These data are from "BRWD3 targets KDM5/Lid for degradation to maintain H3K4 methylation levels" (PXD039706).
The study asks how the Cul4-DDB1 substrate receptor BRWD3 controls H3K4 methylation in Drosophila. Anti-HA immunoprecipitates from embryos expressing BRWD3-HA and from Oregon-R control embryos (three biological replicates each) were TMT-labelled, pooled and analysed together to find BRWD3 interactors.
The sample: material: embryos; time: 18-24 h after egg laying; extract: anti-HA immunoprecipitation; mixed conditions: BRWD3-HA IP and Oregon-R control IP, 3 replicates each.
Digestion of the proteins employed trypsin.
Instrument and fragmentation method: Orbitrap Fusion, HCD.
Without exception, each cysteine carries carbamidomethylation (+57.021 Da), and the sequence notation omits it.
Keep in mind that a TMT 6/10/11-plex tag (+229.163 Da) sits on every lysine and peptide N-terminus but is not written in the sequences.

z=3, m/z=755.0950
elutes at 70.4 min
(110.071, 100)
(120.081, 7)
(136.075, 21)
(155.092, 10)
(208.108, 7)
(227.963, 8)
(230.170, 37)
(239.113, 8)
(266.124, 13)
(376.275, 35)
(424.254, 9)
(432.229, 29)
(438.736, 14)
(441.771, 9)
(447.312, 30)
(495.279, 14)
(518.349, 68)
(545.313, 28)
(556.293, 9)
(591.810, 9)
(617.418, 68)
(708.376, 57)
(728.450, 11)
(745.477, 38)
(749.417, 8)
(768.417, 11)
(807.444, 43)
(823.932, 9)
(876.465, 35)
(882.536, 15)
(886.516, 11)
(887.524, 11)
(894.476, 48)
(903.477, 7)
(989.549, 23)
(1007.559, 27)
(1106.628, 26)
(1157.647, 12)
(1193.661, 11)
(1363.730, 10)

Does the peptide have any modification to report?
No.

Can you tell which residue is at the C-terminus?
Residue: lysine (K).

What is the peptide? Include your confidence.
SDIYVSLVSSTHQVAAK
Match confidence: confident

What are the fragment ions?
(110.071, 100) [imm(H)]
(120.081, 7) [n/a]
(136.075, 21) [imm(Y)]
(155.092, 10) [n/a]
(208.108, 7) [n/a]
(227.963, 8) [n/a]
(230.170, 37) [cleaved tag]
(239.113, 8) [TH internal]
(266.124, 13) [HQ internal]
(376.275, 35) [y(1)]
(424.254, 9) [n/a]
(432.229, 29) [b(2)]
(438.736, 14) [n/a]
(441.771, 9) [y(6)++]
(447.312, 30) [y(2)]
(495.279, 14) [n/a]
(518.349, 68) [y(3)]
(545.313, 28) [b(3)]
(556.293, 9) [n/a]
(591.810, 9) [n/a]
(617.418, 68) [y(4)]
(708.376, 57) [b(4)]
(728.450, 11) [y(5)-NH3]
(745.477, 38) [y(5)]
(749.417, 8) [prec-NH3+++]
(768.417, 11) [n/a]
(807.444, 43) [b(5)]
(823.932, 9) [b(13)++]
(876.465, 35) [b(6)-H2O]
(882.536, 15) [y(6)]
(886.516, 11) [n/a]
(887.524, 11) [n/a]
(894.476, 48) [b(6)]
(903.477, 7) [n/a]
(989.549, 23) [b(7)-H2O]
(1007.559, 27) [b(7)]
(1106.628, 26) [b(8)]
(1157.647, 12) [y(9)]
(1193.661, 11) [b(9)]
(1363.730, 10) [b(11)-H2O]

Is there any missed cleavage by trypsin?
No, none.

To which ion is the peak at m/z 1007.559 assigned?
m/z 1007.559 corresponds to b(7), i.e. the first 7 residues (SDIYVSL), charge 1+.